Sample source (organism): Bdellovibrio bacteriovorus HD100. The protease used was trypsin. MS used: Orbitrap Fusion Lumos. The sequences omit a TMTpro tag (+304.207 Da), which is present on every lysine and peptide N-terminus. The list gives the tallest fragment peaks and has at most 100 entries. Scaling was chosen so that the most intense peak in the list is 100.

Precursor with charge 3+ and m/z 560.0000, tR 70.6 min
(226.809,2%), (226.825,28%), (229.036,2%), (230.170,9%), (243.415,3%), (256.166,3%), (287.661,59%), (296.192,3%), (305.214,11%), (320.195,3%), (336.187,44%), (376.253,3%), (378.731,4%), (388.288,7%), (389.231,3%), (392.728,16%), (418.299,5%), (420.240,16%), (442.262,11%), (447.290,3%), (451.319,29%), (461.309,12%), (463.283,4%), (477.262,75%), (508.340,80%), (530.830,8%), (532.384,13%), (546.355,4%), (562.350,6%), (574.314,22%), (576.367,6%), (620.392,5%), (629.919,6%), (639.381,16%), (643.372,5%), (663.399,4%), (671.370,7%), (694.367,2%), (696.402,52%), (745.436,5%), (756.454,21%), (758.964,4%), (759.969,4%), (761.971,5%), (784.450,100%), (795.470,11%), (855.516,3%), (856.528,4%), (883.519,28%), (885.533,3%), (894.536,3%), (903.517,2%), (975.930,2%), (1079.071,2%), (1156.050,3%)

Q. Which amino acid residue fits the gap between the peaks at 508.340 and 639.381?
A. Between the peaks lies a gap of 131.041, matching methionine (M), for which the residue mass is 131.040.

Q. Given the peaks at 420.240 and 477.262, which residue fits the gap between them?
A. That is a gap of 57.022, so it matches glycine (G) (residue mass 57.021).

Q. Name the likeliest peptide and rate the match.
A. DGPPLVVGMGK
Assignment confidence: 99%

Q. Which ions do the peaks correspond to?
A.
- 784.450: b5
- 508.340: y2
- 477.262: b2
- 696.402: y4
- 451.319: y1
- 883.519: b6
- 574.314: b3
- 756.454: a5
- 639.381: y3
- 420.240: b1
- 305.214: intact tag
- 795.470: y5
- 671.370: b4
- 643.372: a4
- 256.166: int VVG
- 894.536: y6
- 320.195: y3++